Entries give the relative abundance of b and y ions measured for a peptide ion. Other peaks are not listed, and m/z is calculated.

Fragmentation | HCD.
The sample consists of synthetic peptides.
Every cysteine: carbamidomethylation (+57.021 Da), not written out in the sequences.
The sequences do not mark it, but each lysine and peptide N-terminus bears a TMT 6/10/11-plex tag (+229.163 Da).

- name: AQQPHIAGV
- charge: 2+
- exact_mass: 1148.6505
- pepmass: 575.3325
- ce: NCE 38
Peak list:
175.108(20) y2
246.145(20) y3
301.207(20) b1
396.222(999) b5^2
429.266(100) b2
452.764(150) b6^2
488.282(100) b7^2
496.288(10) y5
516.793(50) b8^2
557.324(519) b3
593.341(20) y6
654.377(20) b4
791.436(100) b5

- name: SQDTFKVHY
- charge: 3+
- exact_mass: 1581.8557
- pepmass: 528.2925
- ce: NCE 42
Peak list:
182.081(20) y1
317.202(100) b1
319.140(260) y2
418.208(10) y3
445.261(150) b2
560.288(579) b3
583.335(999) b6^2
632.869(140) b7^2
661.335(290) b4
775.466(30) y4
808.404(140) b5

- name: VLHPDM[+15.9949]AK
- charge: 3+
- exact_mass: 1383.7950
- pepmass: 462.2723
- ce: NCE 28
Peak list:
290.194(90) b3^2
297.678(30) y3^2
329.239(80) b1
338.721(10) b4^2
355.191(30) y4^2
376.276(140) y1
396.234(350) b5^2
403.718(999) y5^2
442.323(380) b2
447.313(210) y2
469.752(80) b6^2
472.247(10) y6^2
505.271(10) b7^2
579.382(759) b3
594.348(160) y3
709.375(90) y4
806.428(30) y5

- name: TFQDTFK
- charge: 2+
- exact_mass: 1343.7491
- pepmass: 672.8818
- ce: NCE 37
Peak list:
331.218(709) b1
376.276(659) y1
478.286(360) b2
523.344(360) y2
606.345(320) b3
624.392(939) y3
721.372(999) b4
739.419(320) y4
822.419(240) b5
867.477(210) y5
969.488(110) b6
1014.546(280) y6

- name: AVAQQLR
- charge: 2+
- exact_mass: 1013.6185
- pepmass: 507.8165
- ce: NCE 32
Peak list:
175.119(999) y1
288.203(120) y2
301.207(290) b1
400.276(210) b2
471.313(320) b3
599.371(360) b4
615.357(230) y5
714.426(280) y6
727.430(629) b5
840.514(190) b6

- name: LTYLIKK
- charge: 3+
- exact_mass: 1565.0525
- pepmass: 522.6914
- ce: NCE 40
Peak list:
343.254(679) b1
367.270(130) y2^2
376.276(699) y1
423.812(230) y3^2
444.302(460) b2
480.355(330) y4^2
561.886(370) y5^2
595.899(200) b6^2
607.365(529) b3
612.410(999) y6^2
720.449(689) b4
733.534(310) y2
833.533(360) b5
846.618(280) y3
959.702(200) y4
1122.765(90) y5
1223.813(80) y6

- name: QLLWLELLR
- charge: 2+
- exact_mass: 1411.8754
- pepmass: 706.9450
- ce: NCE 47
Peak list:
175.119(849) y1
288.203(110) y2
358.229(899) b1
401.287(280) y3
471.313(749) b2
530.330(70) y4
584.397(999) b3
643.414(90) y5
770.476(480) b4
829.493(130) y6
883.560(170) b5
942.577(80) y7
1012.603(130) b6
1055.661(80) y8

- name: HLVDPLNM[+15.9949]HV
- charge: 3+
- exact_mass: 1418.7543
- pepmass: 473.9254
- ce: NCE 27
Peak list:
184.118(30) b1^2
240.660(150) b2^2
255.145(90) y2
290.194(140) b3^2
347.708(999) b4^2
363.684(440) y6^2
367.229(470) b1
396.234(110) b5^2
402.181(30) y3
421.197(90) y7^2
452.776(20) b6^2
480.313(519) b2
509.798(30) b7^2
516.224(190) y4
579.382(140) b3
583.315(10) b8^2
629.308(100) y5
694.409(380) b4
726.360(460) y6
841.387(170) y7

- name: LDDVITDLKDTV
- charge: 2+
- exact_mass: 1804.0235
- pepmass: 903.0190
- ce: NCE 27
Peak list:
343.254(90) b1
458.281(270) b2
573.308(410) b3
672.377(90) b4
736.442(180) b9^2
785.461(130) b5
793.956(999) b10^2
804.503(330) y5
844.480(210) b11^2
919.530(60) y6
1001.535(300) b7
1020.577(170) y7
1133.661(130) y8
1232.730(290) y9
1347.757(90) y10
1462.784(70) y11

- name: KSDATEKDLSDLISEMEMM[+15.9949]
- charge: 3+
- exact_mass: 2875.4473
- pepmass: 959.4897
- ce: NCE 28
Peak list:
166.053(85) y1
297.094(762) y2
395.247(288) b3^2
426.136(203) y3
557.177(271) y4
724.440(68) b7^2
773.251(254) y6
781.953(423) b8^2
789.487(85) b3
838.495(152) b9^2
882.011(119) b10^2
939.525(508) b11^2
996.067(491) b12^2
1052.609(999) b13^2
1096.125(203) b14^2
1160.646(593) b15^2
1226.166(440) b16^2
1290.688(542) b17^2

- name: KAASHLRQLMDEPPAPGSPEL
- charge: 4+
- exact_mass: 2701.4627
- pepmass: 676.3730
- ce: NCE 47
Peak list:
132.102(170) y1
261.145(70) y2
294.218(160) b1^2
329.736(50) b2^2
358.197(480) y3
365.255(90) b3^2
408.264(130) b7^3
408.771(120) b4^2
450.951(50) b8^3
477.300(310) b5^2
488.645(80) b9^3
532.325(90) b10^3
533.842(120) b6^2
570.668(999) b11^3
587.428(220) b1
599.304(70) y6
611.893(180) b7^2
613.682(190) b12^3
646.033(80) b13^3
658.465(50) b2
675.922(60) b8^2
729.502(50) b3
732.464(70) b9^2
797.984(70) b10^2
816.534(50) b4
855.498(619) b11^2
920.019(80) b12^2
953.593(30) b5
1066.677(20) b6

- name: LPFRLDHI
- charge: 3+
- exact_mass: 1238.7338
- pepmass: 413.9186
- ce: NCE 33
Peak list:
132.102(60) y1
269.161(20) y2
343.254(140) b1
372.242(60) b4^2
449.251(30) y7^2
486.297(999) b6^2
554.827(190) b7^2
587.375(10) b3
897.494(10) y7